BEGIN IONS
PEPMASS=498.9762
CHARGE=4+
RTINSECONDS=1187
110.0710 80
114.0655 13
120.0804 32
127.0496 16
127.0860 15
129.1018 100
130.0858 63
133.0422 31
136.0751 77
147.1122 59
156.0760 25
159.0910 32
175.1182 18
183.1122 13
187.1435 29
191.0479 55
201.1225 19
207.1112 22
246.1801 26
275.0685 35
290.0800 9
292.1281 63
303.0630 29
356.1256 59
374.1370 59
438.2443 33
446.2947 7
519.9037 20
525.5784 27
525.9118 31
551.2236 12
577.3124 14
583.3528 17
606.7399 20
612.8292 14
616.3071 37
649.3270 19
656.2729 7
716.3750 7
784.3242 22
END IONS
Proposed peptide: [Carbamyl]-M[Oxidation]EVC[Carbamidomethyl]ENHQHWHTVVK
P(correct): 90%
Monoisotopic mass: 1991.8731 Da
Precursor error: +1.3 ppm
Matched intensity: 42%
Backbone bonds with an ion: 6 of 14
From protein: Amyloid beta precursor like protein 2 (APLP2, Q06481)
Assignments: y1-H2O+ 129.10 | imm H 110.07 | y1-NH3+ 130.09 | y1+ 147.11 | b1+ 191.05 | imm W 159.09 | imm C(cam) 133.04 | y12+++ iso1 525.91 | y12+++ 525.58 | y2+ 246.18 | y5+ 583.35 | y4+ 446.29

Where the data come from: The sample material stems from Homo sapiens. Conditions of this sample: material: urine; clinical group: healthy; extract: protein fraction (ultrafiltration retentate, digested); fraction: fraction 7-9; method: LC-MS/MS, Q Exactive. Fragmented by HCD.